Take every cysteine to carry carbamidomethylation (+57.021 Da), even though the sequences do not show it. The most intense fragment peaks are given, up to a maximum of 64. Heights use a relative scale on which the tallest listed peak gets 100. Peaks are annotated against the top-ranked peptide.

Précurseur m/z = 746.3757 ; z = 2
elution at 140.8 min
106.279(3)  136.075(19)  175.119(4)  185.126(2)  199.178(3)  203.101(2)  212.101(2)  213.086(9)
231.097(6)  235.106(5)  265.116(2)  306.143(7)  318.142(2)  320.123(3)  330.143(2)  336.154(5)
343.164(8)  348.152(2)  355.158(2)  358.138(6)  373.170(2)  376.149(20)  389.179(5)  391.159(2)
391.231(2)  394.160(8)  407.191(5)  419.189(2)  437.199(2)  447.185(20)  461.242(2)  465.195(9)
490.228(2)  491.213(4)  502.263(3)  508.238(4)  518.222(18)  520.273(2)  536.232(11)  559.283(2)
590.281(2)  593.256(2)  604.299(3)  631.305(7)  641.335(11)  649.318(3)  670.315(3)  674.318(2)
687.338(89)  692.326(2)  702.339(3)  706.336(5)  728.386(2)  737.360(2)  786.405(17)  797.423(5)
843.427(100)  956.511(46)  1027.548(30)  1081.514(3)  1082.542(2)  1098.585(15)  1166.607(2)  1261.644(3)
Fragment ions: 843.43: y9; 687.34: y7; 956.51: y10; 1027.55: y11; 376.15: b3-H2O; 447.19: b4-H2O; 136.08: imm Y; 518.22: b5-H2O; 786.41: y8; 1098.59: y12; 536.23: b5; 465.20: b4; 213.09: b2-H2O; 394.16: b3; 631.31: b6-H2O; 306.14: int YAA; 231.10: b2; 407.19: int TYAA; 706.34: b7; 336.15: int TYA; 235.11: int YA; 175.12: y1; 508.24: a5; 649.32: b6; 670.32: y7-NH3; 1261.64: y13; 265.12: int TY; 437.20: a4; 590.28: y6; 203.10: a2; 318.14: int TYA-H2O; 461.24: y5; 185.13: int AL; 737.36: p-H2O 2+
Proposed sequence: ETYAALGVPT[Formyl]GSAAR, 80% or ETYAALGVPTGS[Formyl]AAR, 10%
Neutral mass: 1490.737 Da

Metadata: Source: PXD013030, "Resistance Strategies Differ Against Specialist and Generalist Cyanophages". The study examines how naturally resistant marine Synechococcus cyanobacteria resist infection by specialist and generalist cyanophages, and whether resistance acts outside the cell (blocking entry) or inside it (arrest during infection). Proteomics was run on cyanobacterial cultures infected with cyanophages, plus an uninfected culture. Sample conditions: organism: Synechococcus; treatment: cyanophage infection. The digest was prepared with trypsin. The mass spectrometer used was Q Exactive, with HCD as the fragmentation method.